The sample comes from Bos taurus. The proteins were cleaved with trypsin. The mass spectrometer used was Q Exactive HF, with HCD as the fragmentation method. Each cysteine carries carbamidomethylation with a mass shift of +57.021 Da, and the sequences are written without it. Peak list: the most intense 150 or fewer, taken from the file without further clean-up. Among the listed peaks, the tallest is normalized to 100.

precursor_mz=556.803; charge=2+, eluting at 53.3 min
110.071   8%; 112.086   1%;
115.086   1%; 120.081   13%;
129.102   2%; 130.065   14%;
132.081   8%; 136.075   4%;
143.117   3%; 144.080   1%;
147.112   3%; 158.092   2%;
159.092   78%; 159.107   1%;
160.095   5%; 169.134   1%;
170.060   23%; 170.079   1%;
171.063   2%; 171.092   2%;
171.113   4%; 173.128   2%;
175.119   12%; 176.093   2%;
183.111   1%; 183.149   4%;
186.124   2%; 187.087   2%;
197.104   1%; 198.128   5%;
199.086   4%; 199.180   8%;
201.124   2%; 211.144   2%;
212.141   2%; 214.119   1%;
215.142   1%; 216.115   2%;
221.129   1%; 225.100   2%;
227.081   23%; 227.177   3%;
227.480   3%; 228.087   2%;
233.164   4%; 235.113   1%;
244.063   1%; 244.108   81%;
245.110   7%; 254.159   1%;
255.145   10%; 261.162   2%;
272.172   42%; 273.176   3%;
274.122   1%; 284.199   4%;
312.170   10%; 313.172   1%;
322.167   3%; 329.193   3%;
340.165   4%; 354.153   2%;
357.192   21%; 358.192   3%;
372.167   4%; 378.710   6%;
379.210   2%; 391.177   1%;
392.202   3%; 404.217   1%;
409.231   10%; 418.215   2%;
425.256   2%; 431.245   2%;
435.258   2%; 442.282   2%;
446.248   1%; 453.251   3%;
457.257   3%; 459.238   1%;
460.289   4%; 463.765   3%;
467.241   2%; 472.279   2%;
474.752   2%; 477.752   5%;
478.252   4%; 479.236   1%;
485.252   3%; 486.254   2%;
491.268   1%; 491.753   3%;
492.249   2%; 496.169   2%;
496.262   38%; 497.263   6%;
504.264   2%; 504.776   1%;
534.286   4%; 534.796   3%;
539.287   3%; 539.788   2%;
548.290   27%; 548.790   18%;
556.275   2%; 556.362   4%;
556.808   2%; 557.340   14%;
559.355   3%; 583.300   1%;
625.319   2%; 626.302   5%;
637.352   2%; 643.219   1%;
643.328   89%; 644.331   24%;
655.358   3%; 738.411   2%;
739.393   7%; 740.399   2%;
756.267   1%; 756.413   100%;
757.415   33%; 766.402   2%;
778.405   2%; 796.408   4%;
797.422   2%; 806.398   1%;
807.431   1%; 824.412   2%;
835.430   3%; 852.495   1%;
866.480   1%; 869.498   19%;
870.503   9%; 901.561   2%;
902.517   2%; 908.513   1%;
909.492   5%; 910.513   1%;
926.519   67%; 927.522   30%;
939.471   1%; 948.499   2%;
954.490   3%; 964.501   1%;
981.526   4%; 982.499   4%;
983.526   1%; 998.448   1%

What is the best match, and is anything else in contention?
WGILFSHPR
Confidence: 0.99
Alternatives: nothing close

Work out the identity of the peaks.
110.071: imm H, 112.086: imm R-NH3, 120.081: imm F, 143.117: internal-GI-CO, 158.092: y1-NH3, 159.092: imm W, 160.095: imm W isotope, 171.113: internal-GI, 175.119: y1, 197.104: internal-SH-CO, 199.180: internal-IL-CO, 216.115: a2, 225.100: internal-SH, 227.177: internal-IL, 233.164: internal-LF-CO, 244.108: b2, 245.110: b2 isotope, 254.159: y2-H2O, 255.145: y2-NH3, 261.162: internal-LF, 272.172: y2, 273.176: y2 isotope, 284.199: internal-GIL, 322.167: y5++, 329.193: a3, 354.153: internal-FSH-H2O, 357.192: b3, 358.192: b3 isotope, 372.167: internal-FSH, 378.710: y6++, 379.210: y6++ isotope, 392.202: y3-NH3, 409.231: y3, 435.258: y7++, 463.765: y8++, 478.252: y4-H2O, 479.236: y4-NH3, 485.252: internal-LFSH, 496.262: y4, 497.263: y4 isotope, 548.290: precursor-NH3++, 548.790: precursor-NH3++ isotope, 556.808: precursor++, 625.319: y5-H2O, 626.302: y5-NH3, 643.328: y5, 644.331: y5 isotope, 738.411: y6-H2O, 739.393: y6-NH3, 740.399: y6-NH3 isotope, 756.413: y6, 757.415: y6 isotope, 869.498: y7, 870.503: y7 isotope, 908.513: y8-H2O, 909.492: y8-NH3, 926.519: y8, 927.522: y8 isotope

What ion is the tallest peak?
It is y6 at m/z 756.413: the last 6 residues (LFSHPR), charge 1+.

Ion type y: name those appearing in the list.
y1, y2, y3, y4, y5, y6, y7 and y8.

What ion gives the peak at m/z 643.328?
m/z 643.328 corresponds to y5, i.e. the last 5 residues (FSHPR), charge 1+.

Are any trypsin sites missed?
No missed sites.